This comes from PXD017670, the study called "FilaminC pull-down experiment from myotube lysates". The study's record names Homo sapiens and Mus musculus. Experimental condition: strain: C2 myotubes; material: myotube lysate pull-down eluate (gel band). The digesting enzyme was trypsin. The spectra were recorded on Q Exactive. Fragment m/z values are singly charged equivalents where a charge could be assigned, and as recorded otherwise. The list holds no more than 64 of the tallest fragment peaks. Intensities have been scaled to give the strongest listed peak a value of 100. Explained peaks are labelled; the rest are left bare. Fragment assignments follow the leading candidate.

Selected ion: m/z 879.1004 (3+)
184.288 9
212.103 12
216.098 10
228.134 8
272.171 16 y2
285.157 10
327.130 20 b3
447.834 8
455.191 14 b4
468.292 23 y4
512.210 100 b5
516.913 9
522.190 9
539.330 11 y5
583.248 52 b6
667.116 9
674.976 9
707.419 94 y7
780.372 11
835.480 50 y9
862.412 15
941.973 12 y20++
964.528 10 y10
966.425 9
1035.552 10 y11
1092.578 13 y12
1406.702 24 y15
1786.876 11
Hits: {"[Delta:H(2)C(2)]-DGQQGAIGPPGPQGEQGAEGAPAAPVPR": 0.90}
Source protein: EMILIN-1 (Emilin1, Q99K41)
Location: 844-871
Species: Mus musculus
Precursor neutral mass: 2634.279 Da